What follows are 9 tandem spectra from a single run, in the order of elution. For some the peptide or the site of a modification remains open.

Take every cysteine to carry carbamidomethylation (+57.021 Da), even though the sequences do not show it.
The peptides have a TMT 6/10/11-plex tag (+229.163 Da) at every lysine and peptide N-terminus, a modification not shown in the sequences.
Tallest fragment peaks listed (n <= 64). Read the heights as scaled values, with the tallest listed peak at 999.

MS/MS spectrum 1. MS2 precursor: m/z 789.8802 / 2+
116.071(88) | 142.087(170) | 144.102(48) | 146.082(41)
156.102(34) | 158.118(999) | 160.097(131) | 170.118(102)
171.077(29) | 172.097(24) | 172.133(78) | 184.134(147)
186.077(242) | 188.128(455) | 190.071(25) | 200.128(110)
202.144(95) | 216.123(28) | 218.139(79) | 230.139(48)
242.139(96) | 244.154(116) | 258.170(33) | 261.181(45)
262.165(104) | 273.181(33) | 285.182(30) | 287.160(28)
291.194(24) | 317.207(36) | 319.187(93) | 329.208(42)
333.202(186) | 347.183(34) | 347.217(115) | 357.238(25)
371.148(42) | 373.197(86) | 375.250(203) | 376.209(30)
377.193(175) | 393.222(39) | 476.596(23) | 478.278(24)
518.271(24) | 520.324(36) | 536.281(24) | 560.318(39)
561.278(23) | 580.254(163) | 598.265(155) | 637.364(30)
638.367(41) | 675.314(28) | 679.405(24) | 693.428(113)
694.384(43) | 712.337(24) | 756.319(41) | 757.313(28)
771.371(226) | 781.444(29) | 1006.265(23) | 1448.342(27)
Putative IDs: not identified

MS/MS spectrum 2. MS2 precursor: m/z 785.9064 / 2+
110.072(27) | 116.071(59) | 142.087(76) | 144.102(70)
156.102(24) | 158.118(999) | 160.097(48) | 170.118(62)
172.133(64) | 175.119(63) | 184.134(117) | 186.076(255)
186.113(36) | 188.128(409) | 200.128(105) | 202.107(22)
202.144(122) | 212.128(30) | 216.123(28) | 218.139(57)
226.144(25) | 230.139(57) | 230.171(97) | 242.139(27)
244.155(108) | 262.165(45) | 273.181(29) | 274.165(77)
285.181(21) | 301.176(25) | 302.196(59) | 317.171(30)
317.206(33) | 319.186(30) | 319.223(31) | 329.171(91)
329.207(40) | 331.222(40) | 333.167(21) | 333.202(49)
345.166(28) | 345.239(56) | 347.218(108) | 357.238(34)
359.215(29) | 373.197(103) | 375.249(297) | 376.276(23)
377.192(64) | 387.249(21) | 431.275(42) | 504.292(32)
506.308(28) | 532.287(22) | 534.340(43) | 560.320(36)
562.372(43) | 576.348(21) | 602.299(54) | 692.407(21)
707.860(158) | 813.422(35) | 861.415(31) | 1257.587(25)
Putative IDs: not identified

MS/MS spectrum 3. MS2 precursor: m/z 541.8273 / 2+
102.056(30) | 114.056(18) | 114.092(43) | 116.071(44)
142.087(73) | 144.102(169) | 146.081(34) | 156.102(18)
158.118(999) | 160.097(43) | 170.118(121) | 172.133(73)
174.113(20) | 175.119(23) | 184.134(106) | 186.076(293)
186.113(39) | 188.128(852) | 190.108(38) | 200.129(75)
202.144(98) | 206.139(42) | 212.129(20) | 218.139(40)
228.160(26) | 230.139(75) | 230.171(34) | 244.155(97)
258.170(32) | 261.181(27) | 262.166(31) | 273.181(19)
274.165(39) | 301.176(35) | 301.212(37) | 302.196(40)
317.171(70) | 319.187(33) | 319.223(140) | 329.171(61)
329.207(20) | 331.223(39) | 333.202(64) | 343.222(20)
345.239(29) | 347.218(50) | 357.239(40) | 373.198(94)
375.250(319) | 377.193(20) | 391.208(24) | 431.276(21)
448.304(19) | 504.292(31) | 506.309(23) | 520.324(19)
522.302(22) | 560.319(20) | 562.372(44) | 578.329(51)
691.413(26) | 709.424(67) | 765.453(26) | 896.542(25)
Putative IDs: no reliable match

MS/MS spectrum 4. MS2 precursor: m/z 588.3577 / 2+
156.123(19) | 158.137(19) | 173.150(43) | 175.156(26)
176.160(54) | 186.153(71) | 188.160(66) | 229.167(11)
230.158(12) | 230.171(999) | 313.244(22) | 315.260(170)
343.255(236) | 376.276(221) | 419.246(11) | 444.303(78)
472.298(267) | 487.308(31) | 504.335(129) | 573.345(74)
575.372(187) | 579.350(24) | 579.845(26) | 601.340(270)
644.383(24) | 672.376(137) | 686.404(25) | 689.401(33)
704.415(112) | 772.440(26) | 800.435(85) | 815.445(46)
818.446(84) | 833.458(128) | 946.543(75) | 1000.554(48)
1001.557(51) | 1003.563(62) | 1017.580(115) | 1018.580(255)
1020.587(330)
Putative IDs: {"LGSNAAGK": "30%", "none of these": "70%"}
Annotation: {"y1": 376.276, "y3": 504.335, "y4": 575.372, "y5": 689.401, "y7": 833.458, "b1": 343.255, "b3": 487.308, "b4": 601.340, "b5": 672.376, "b7": 800.435, "y7-18": 815.445, "a1": 315.260, "precursor-18^2+": 579.350, "precursor-17^2+": 579.845, "tag ion": 230.171}

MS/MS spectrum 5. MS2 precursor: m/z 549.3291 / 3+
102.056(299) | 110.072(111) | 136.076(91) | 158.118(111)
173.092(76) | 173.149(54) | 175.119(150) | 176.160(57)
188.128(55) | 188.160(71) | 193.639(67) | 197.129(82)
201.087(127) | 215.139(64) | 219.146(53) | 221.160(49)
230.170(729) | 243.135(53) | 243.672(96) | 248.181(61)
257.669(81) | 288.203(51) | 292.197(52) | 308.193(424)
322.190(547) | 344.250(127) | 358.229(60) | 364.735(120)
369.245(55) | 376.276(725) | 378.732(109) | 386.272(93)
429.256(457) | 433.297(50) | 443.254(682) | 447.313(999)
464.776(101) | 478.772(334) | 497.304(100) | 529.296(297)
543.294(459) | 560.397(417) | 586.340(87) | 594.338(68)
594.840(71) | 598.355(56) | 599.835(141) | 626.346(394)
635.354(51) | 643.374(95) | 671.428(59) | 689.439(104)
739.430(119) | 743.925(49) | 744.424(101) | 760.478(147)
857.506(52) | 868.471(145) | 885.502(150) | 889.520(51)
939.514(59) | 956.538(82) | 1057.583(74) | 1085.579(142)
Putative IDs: {"RQELEAELAK selected as M+1": "90%"}
Mods: only the fixed ones; Share of listed intensity explained: 71%
Annotation: {"y1": 376.276, "y2": 447.313, "y3": 560.397, "y4": 689.439, "y5": 760.478, "y6": 889.520, "b1": 386.272, "b1^2+": 193.639, "b2^2+": 257.669, "b3": 643.374, "b3^2+": 322.190, "b4^2+": 378.732, "b5": 885.502, "b5^2+": 443.254, "b6": 956.538, "b6^2+": 478.772, "b7": 1085.579, "b7^2+": 543.294, "b8^2+": 599.835, "b9^2+": 635.354, "y4-18": 671.428, "b2-17": 497.304, "b3-17": 626.346, "b4-17": 739.430, "b5-17": 868.471, "b6-17": 939.514, "a5": 857.506, "a7": 1057.583, "internal EA-28": 173.092, "internal EA": 201.087, "internal EL-28": 215.139, "internal EL": 243.135, "imm. E": 102.056, "tag ion": 230.170}

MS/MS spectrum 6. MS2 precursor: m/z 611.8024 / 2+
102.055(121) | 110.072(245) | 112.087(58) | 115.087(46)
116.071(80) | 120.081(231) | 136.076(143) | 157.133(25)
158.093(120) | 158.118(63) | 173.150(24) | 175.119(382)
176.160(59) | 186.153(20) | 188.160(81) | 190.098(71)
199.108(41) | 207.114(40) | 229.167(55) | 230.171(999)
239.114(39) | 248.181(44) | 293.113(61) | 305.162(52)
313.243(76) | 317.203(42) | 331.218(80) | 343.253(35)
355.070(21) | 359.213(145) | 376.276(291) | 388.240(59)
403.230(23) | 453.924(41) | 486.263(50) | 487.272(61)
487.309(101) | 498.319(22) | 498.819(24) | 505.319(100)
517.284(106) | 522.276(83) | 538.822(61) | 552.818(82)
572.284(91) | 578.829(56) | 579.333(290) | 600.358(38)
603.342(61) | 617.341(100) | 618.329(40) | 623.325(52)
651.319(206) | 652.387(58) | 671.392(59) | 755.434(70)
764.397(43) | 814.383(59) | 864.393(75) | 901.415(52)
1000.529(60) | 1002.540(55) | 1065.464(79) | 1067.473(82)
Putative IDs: {"EYEYSFR": "75%", "none of these": "25%"}
Annotation: {"y1": 175.119, "y4": 572.284, "y6": 864.393, "b1": 359.213, "b2": 522.276, "b3": 651.319, "b4": 814.383, "b5": 901.415, "y1-17": 158.093, "y2-17": 305.162, "a1": 331.218, "a3": 623.325, "imm. E": 102.055, "imm. R-17": 112.087, "imm. F": 120.081, "imm. Y": 136.076, "tag ion": 230.171}

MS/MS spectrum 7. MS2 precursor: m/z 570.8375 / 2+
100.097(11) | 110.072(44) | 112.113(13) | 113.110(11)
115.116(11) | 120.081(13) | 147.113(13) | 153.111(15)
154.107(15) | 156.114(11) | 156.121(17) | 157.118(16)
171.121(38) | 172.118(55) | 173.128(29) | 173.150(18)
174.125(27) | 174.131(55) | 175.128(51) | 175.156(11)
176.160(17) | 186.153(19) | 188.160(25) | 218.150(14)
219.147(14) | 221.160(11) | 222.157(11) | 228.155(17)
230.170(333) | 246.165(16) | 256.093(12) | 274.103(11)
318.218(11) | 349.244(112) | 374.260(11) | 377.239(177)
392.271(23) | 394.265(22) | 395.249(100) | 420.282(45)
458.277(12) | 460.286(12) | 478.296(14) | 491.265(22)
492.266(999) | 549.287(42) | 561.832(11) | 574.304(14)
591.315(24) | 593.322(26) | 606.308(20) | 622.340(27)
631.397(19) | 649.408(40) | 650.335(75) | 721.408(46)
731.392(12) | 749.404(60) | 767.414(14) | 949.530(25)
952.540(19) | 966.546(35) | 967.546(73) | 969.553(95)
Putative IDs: unknown

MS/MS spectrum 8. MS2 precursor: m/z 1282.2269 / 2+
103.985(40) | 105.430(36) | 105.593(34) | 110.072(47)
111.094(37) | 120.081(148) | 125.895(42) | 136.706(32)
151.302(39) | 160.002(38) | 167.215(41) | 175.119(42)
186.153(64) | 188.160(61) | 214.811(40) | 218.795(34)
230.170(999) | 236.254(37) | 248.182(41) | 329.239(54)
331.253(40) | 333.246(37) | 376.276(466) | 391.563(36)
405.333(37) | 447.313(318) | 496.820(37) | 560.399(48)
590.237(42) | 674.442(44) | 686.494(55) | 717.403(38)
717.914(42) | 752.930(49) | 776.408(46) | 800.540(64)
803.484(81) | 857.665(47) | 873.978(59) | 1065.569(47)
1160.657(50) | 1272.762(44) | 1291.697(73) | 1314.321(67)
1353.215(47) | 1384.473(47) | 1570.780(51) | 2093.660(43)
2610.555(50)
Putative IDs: no peptide assigned

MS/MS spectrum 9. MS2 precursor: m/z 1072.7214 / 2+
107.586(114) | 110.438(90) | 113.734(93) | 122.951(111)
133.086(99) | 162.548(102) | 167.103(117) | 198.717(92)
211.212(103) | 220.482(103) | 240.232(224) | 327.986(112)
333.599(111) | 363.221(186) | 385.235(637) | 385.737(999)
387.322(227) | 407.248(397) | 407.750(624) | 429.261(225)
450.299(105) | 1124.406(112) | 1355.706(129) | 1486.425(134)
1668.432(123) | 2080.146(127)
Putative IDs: none found

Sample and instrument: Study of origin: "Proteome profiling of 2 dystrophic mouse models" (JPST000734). The sample was taken from Mus musculus. Conditions of this sample: strain: C57BL/6 background; material: tibialis anterior muscle; health: mixed: healthy and Duchenne muscular dystrophy models; time: 16 weeks of age; multiplexed genotypes: wild type, mdx, mdx52 (3 mice each); fraction: IEF fraction 48. Digestion was done with trypsin. MS/MS on Q Exactive, fragmentation by HCD.